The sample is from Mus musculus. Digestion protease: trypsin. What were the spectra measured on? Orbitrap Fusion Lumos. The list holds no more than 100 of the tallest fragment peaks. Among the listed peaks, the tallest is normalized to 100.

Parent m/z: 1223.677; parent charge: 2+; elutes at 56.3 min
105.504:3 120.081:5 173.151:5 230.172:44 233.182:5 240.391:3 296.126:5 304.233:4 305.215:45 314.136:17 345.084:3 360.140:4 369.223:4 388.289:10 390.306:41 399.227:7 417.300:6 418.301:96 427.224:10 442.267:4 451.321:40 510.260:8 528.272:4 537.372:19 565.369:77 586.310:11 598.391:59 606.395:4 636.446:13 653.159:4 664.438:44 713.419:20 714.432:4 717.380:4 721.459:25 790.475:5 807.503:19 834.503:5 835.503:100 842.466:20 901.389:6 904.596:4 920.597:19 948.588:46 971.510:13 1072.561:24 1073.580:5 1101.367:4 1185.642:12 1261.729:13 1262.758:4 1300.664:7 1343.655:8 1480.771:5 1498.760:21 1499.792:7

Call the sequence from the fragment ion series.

With a charge of 2+, the precursor at m/z 1223.677 amounts to 2445.339 Da as a neutral molecule.

y series from the C-terminal end, starting value H2O + H+ (19.018):
y1 451.321: +432.303 = K(+304.21)
y2 598.391: +147.070 = F
y3 713.419: +115.028 = D
y4 842.466: +129.047 = E
y5 971.510: +129.044 = E
y6 1072.561: +101.051 = T
y7 1185.642: +113.081 = L/I
y8 1300.664: +115.022 = D
y10 1498.760: +198.096 = a gap, perhaps P + T
How far from the last y ion to MH+? 947.59 = a gap (residues unknown)

b ladder as read from the N-terminus, with a proton (1.007) as the base:
b1 418.301: +417.294 = L/I with the terminal +304.21
b2 565.369: +147.068 = F
b3 664.438: +99.069 = V
b4 721.459: +57.021 = G
b5 835.503: +114.044 = N
b6 948.588: +113.085 = L/I
b? 1261.729: +313.141 = a gap (residues unknown)

That gives (+304.21)-LFVGNL<gap 198.096>DLTEEDFK(+304.21); these steps do not settle the rest. I and L are not distinguished.

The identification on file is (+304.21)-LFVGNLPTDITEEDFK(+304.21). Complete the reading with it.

PT accounts for the 198.096 gap (calc. 198.100).
The peptide's calculated mass is 2445.329 Da.

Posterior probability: 0.99
Peak identities:
835.503 → b5
418.301 → b1
565.369 → b2
598.391 → y2
948.588 → b6
305.215 → whole tag
664.438 → b3
390.306 → a1
451.321 → y1
721.459 → b4
1072.561 → y6
1498.760 → y10
713.419 → y3
842.466 → y4
807.503 → a5
537.372 → a2
920.597 → a6
314.136 → internal-PTD
636.446 → a3
971.510 → y5
1261.729 → b9
1185.642 → y7
427.224 → internal-LPTD
1300.664 → y8
296.126 → internal-PTD-H2O
1480.771 → y10-H2O
120.081 → Imm-F
360.140 → internal-TEE
528.272 → internal-PTDIT